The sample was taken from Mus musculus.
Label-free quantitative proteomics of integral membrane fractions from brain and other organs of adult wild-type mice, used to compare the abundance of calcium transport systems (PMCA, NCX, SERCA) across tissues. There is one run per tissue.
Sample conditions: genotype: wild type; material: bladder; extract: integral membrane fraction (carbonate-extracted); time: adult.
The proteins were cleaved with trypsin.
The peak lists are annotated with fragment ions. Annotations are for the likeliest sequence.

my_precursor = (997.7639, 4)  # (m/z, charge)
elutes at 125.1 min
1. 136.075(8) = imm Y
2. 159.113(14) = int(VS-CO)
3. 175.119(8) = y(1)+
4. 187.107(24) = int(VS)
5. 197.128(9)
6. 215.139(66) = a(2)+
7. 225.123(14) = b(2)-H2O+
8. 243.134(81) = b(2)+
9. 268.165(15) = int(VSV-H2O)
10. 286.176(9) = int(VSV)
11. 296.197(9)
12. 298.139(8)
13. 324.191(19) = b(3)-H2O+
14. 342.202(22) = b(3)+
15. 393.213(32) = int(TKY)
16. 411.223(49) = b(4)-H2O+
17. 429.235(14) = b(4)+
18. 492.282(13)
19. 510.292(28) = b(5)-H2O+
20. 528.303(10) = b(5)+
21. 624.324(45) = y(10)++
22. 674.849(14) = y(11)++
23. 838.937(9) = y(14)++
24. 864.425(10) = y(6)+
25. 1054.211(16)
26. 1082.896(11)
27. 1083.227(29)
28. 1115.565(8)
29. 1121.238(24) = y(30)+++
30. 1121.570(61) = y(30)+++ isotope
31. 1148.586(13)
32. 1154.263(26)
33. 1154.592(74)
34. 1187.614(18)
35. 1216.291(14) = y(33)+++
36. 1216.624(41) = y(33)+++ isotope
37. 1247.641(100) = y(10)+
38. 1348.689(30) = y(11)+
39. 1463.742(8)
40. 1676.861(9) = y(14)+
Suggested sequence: ELVSVVDSGSGYTVTRLSAYQVTNLTPGTKYYISYR
Conf.: highly likely, 90%
Calculated mass: 3987.0266 Da; Precursor mass error: -0.0 ppm; Share of listed intensity explained: 76%; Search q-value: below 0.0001; From protein: Uroplakin-2 (Upk2, P38575); Position in protein: 85-120; Neutral mass: 3987.026 Da; Order not shown by the fragments: E1-L2, D7-V22, T23-L25, P27-K30, Y31-Y35